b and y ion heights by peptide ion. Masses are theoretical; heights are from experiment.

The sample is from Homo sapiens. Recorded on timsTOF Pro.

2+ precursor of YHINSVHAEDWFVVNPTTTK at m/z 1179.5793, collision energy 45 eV
301.130; 100 <b2+>
528.257; 20 <b4+>
547.309; 38 <y5+>
615.289; 58 <b5+>
661.352; 97 <y6+>
714.357; 83 <b6+>
859.488; 63 <y8+>
1006.557; 48 <y9+>
1166.522; 83 <b10+>
1192.636; 31 <y10+>
1436.706; 15 <y12+>

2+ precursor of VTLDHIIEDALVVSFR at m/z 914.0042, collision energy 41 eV
322.187; 100 <y2+>
409.219; 41 <y3+>
566.293; 39 <b5+>
679.377; 50 <b6+>
792.461; 80 <b7+>
1513.801; 33 <y13+>

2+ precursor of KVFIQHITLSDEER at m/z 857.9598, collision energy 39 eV
304.162; 29 <y2+>
433.204; 100 <y3+>
488.323; 57 <b4+>
616.382; 40 <b5+>
635.263; 20 <y5+>
748.347; 45 <y6+>
753.441; 60 <b6+>
849.395; 61 <y7+>
866.525; 52 <b7+>
962.479; 22 <y8+>
967.572; 37 <b8+>
1080.656; 9 <b9+>
1099.538; 27 <y9+>
1227.596; 27 <y10+>
1282.715; 29 <b11+>
1340.680; 42 <y11+>
1411.758; 39 <b12+>